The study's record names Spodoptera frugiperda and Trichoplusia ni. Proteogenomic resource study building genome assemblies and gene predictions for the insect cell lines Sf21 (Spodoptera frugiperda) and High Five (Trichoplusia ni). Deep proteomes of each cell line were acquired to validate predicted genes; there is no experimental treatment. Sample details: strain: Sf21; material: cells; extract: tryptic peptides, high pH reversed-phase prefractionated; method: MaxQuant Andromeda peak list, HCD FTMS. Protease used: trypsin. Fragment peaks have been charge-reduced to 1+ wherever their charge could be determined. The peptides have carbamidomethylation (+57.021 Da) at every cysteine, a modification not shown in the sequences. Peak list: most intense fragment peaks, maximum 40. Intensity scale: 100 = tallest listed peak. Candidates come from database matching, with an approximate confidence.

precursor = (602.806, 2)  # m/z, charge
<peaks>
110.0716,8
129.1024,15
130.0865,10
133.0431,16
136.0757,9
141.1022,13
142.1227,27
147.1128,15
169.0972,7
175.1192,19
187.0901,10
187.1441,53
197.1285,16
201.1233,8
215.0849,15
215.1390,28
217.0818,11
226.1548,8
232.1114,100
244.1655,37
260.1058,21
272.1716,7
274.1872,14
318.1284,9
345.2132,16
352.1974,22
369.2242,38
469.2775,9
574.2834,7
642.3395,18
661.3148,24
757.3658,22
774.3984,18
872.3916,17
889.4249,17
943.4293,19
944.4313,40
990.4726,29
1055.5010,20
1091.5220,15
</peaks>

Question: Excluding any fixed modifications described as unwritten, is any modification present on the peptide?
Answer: No modification to report.

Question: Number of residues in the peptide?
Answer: The peptide has 11 residues.

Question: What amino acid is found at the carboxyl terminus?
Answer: The residue is lysine (K).

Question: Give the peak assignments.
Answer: 147.1128 (y1 +K), 244.1655 (y2 +P), 345.2132 (y3 +T), 574.2834 (y5 +ND), 661.3148 (y6 +S), 774.3984 (y7 +L), 889.4249 (y8 +D), 990.4726 (y9 +T), 1091.5220 (y10 +T), 215.1390 (b2 +IT), 129.1024 (y1-H2O), 130.0865 (y1-NH3), 226.1548 (y2-H2O), 757.3658 (y7-NH3), 872.3916 (y8-NH3), 197.1285 (b2-H2O), 943.4293 (b9-H2O), 187.1441 (a2), 201.1233 (int. LS), 217.0818 (int. TD), 318.1284 (int. TTD)

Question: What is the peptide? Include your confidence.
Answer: ITTDLSNDTPK (near certain)